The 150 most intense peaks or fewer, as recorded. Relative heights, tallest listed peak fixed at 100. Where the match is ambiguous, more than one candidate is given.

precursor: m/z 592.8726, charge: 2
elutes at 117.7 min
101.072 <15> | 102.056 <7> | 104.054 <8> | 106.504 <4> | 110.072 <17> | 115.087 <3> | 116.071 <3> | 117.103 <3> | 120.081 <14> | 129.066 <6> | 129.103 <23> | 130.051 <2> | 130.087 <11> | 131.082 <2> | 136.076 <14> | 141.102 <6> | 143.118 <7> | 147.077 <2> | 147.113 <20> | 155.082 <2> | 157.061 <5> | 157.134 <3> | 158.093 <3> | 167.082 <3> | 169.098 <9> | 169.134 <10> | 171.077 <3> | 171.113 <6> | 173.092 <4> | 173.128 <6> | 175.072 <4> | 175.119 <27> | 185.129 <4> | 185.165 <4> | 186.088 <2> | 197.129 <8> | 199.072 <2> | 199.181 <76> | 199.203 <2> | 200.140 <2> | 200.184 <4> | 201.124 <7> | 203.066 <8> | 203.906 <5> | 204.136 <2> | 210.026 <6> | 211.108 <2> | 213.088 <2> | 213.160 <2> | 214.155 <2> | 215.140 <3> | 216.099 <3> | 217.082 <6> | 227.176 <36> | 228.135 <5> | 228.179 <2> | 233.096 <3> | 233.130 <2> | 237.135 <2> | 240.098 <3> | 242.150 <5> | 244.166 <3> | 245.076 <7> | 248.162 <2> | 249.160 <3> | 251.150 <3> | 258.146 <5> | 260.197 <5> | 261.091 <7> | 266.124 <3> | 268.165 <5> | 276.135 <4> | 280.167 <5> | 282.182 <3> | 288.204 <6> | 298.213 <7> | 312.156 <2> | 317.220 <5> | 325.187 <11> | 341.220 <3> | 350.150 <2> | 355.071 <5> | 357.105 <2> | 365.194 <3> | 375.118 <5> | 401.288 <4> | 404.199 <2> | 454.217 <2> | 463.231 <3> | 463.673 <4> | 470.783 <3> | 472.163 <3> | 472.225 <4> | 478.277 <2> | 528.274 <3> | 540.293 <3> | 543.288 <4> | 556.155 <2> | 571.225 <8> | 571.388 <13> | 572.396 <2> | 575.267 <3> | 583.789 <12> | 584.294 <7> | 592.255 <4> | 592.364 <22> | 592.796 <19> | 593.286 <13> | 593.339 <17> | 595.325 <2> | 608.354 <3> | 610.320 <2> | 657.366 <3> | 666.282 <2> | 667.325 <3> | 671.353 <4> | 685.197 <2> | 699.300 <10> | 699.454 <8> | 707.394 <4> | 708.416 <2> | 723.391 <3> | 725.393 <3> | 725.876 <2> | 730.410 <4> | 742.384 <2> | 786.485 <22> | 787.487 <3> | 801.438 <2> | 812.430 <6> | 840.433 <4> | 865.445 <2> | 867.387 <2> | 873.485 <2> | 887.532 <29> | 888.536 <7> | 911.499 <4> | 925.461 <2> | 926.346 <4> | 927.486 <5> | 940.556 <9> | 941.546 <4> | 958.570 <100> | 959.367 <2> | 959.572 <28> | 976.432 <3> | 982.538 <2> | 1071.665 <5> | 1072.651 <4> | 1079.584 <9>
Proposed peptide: IIATSQGLLIR, 99%
Calculated monoisotopic mass: 1183.7289 Da | Error: +1.5 ppm | Share of listed intensity explained: 42% | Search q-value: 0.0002 | Protein: Semaphorin-3C (SEMA3C, Q99985) | Position in protein: 621-631 | Species: Homo sapiens | Neutral mass: 1183.731 Da | Order not shown by the fragments: G7-L8
Peaks accounted for: 101.072 -> imm Q, 143.118 -> int. GL-CO, 155.082 -> int. AT-H2O, 157.134 -> int. IA-CO, 158.093 -> y1-NH3, 171.113 -> int. GL, 173.092 -> int. AT, 175.119 -> y1, 185.129 -> int. IA, 186.088 -> int. QG, 199.181 -> a2, 200.184 -> a2 isotope, 216.099 -> int. SQ, 227.176 -> b2, 228.179 -> b2 isotope, 288.204 -> y2, 298.213 -> b3, 401.288 -> y3, 470.783 -> y9-H2O++, 571.388 -> y5, 572.396 -> y5 isotope, 699.454 -> y6, 786.485 -> y7, 787.487 -> y7 isotope, 887.532 -> y8, 888.536 -> y8 isotope, 940.556 -> y9-H2O, 941.546 -> y9-NH3, 958.570 -> y9, 959.572 -> y9 isotope

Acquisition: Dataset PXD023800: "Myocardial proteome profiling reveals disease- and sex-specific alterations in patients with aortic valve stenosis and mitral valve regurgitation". In terms of species, the sample is from Homo sapiens. Sample details: run type: pooled QC; method: Q Exactive HF-X, label-free data-dependent acquisition, unfractionated. Protease: trypsin. Peptides were fragmented with HCD.